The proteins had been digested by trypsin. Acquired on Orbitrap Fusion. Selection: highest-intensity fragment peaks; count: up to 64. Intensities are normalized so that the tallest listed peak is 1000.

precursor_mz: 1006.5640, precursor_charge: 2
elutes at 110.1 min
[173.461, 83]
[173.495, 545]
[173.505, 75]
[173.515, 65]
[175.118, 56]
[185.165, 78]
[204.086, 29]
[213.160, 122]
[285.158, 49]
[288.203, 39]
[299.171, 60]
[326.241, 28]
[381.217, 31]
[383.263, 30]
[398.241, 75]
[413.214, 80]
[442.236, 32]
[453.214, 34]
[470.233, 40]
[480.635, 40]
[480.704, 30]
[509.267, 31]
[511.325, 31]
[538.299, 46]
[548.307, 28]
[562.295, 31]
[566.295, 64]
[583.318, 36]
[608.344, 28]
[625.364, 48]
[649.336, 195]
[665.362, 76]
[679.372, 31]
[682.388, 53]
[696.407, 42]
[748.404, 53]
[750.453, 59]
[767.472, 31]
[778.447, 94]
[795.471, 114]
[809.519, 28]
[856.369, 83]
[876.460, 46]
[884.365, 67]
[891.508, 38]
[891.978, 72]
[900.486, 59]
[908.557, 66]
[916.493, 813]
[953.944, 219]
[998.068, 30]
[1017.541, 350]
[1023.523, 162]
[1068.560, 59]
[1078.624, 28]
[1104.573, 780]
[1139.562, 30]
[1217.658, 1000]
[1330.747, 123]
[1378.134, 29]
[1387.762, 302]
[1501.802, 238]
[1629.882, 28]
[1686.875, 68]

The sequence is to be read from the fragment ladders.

The precursor appears at m/z 1006.5640 with charge 2+; its neutral mass is 2011.113 Da.

y series, read from the C-terminus, beginning at water plus a proton (19.018):
y1 175.118: +156.100 = R
y2 288.203: +113.085 = L/I
y4 562.295: +274.092 = maybe C(+58.01) + L/I; order not shown
y5 649.336: +87.041 = S
y6 748.404: +99.068 = V
y8 916.493: +168.089 = maybe A + P; order not shown
y9 1017.541: +101.048 = T
y10 1104.573: +87.032 = S
y11 1217.658: +113.085 = L/I
y12 1330.747: +113.089 = L/I
y13 1387.762: +57.015 = G
y14 1501.802: +114.040 = N
y16 1686.875: +185.073 = maybe A + N, or G + Q; order not shown
From the final y ion to the full peptide (MH+): 325.25 = a stretch of undetermined residues

From a start of one proton (1.007), the b ions read from the N-terminal end:
b2 213.160: +212.153 = maybe L/I + V; order not shown
b3 326.241: +113.081 = L/I
b4 383.263: +57.022 = G
b5 511.325: +128.062 = Q
b6 625.364: +114.039 = N
b7 682.388: +57.024 = G
b8 795.471: +113.083 = L/I
b9 908.557: +113.086 = L/I

Partial sequence: <212.153>LGQNGLLST<168.089>VS<274.092>LR. Read L as L or I.

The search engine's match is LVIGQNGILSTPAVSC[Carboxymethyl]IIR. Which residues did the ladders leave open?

212.153: LV, 212.152 by calculation
168.089: PA, 168.090 by calculation
274.092: C[Carboxymethyl]I, 274.099 by calculation
Peptide mass: 2011.114 Da (calculated).

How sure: 99%
Fragment annotation: y1 175.118 | a2 185.165 | b2 213.160 | internal NGI 285.158 | y2 288.203 | internal IGQ 299.171 | b3 326.241 | b4 383.263 | internal VIGQ 398.241 | internal IGQN 413.214 | y9²⁺ 509.267 | b5 511.325 | y4 562.295 | b6-NH3 608.344 | b6 625.364 | y5 649.336 | b7-NH3 665.362 | b7 682.388 | y6 748.404 | a8 767.472 | b8-NH3 778.447 | b8 795.471 | y17-NH3²⁺ 891.978 | y17²⁺ 900.486 | b9 908.557 | y8 916.493 | y9 1017.541 | b11-H2O 1078.624 | y10 1104.573 | y11 1217.658 | y12 1330.747 | y13 1387.762 | y14 1501.802 | y15 1629.882 | y16 1686.875